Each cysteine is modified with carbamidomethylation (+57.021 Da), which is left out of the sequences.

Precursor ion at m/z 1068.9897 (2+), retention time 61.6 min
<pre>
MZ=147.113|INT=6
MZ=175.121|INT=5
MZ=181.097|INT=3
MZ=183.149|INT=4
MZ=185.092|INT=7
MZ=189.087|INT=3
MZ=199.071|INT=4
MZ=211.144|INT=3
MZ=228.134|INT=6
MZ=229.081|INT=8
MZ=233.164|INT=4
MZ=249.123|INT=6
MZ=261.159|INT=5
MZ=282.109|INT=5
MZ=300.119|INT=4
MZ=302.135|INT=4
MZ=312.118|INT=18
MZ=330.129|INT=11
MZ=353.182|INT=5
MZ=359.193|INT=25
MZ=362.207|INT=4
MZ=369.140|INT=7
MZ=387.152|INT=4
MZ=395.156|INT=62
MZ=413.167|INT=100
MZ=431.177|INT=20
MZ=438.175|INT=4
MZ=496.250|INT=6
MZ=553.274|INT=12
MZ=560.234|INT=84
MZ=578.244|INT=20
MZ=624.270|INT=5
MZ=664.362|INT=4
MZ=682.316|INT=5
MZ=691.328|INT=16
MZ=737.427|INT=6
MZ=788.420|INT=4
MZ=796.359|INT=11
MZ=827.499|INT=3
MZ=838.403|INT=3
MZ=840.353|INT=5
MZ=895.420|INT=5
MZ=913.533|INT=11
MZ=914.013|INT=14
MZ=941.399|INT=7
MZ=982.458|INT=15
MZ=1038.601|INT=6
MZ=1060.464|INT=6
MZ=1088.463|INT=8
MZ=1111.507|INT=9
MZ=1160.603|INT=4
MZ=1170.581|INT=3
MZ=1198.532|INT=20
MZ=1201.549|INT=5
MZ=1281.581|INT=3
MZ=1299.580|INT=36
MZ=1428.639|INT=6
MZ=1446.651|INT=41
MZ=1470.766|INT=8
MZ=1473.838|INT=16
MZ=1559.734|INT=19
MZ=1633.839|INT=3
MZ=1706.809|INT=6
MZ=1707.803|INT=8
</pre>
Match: [+42.0106]-ADTTFLFTSESVNEGHPDK, 0.99
Formula: C93H137N23O35; Monoisotopic mass: 2135.9647 Da; Intensity explained: 69%; From protein: S-adenosylmethionine synthase (PHATRDRAFT_bd913, B7S466); Precursor neutral mass: 2135.965 Da
What each peak is:
- y1, 147.11
- y3, 359.19
- y4, 496.25
- y5, 553.27
- y6, 682.32
- y7, 796.36
- y8, 895.42
- y9, 982.46
- y10, 1111.51
- y11, 1198.53
- y12, 1299.58
- y13, 1446.65
- y14, 1559.73
- y15, 1706.81
- b2, 229.08
- b3, 330.13
- b4, 431.18
- b5, 578.24
- b6, 691.33
- b7, 838.40
- y12-18, 1281.58
- y13-18, 1428.64
- b3-18, 312.12
- b4-18, 413.17
- b5-18, 560.23
- a3, 302.14
- TS internal, 189.09
- FL-28 internal, 233.16
- TF internal, 249.12
- FL internal, 261.16
- TFL internal, 362.21
- NEGH internal, 438.18
- y15+i, 1707.80

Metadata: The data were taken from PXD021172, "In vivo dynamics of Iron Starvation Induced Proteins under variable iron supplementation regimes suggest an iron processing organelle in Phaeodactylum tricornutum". The sample was sourced from Phaeodactylum tricornutum. Conditions of this sample: material: cells. Enzymatic digestion was performed using trypsin. Acquisition instrument: Q Exactive Plus.